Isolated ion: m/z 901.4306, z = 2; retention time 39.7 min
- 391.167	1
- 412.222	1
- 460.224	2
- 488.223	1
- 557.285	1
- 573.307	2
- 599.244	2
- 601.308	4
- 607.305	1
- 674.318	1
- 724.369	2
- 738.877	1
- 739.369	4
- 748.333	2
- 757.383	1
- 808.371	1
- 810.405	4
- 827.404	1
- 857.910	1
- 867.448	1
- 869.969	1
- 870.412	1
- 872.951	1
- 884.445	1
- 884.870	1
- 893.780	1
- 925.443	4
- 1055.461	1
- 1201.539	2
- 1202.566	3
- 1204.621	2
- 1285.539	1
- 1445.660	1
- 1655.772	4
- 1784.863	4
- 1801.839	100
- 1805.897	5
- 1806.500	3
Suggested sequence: GLGEMIFEDYETNRK (prob. 90%)
Mods: none
Formula: C78H120N20O27S
Precursor error: +6.3 ppm
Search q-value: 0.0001
Measured neutral mass: 1800.847 Da
Residues whose order the peaks leave open: G1-E4, F7-E8, Y10-K15
Peak labels: a(5) at 460.224; b(5) at 488.223; a(6) at 573.307; b(6) at 601.308; y(6) at 810.405; y(7) at 925.443; y(9) at 1201.539; y(11) at 1445.660; p at 1801.839

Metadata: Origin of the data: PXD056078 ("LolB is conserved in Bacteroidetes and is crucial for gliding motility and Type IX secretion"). organism=Flavobacterium johnsoniae. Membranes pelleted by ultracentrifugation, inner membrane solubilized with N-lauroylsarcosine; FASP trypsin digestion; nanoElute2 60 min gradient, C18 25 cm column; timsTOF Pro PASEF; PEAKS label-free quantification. The digest was prepared with trypsin. Instrument for these spectra: timsTOF Pro.